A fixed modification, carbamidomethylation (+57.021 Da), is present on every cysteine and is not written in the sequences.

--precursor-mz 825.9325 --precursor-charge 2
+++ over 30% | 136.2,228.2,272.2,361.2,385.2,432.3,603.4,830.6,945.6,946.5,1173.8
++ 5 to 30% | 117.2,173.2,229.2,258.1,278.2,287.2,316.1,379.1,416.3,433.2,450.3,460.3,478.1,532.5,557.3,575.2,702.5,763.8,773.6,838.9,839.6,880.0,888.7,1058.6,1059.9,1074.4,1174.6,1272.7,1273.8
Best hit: GGYTVDLDGAVAFLPR [secure]
PTMs: none | Elemental formula: C75H115N19O23 | Precursor error: +5.5 ppm | From protein: 30S ribosomal protein S1 (rpsA, A0A1S1P200) | Observed mass: 1649.850 Da | Order not shown by the fragments: G1-Y3, P15-R16
Fragment annotation: 136.2 (Imm-Y), 272.2 (y2), 278.2 (b3), 361.2 (b4-H2O), 379.1 (b4), 385.2 (y3), 450.3 (a5), 460.3 (b5-H2O), 478.1 (b5), 532.5 (y4), 575.2 (b6-H2O), 603.4 (y5), 702.5 (y6), 773.6 (y7), 830.6 (y8), 945.6 (y9), 946.5 (y9 M+1), 1058.6 (y10), 1173.8 (y11), 1174.6 (y11 M+1), 1272.7 (y12), 1273.8 (y12 M+1)

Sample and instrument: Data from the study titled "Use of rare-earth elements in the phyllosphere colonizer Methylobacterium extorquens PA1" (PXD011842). Species: Methylorubrum extorquens PA1. Conditions of this sample: strain: PA1; material: bacterial cells. The peptides result from digestion with trypsin. The measurements used Orbitrap Fusion as the mass spectrometer and HCD for fragmentation. The fragment scans are low resolution (about ±0.5 m/z).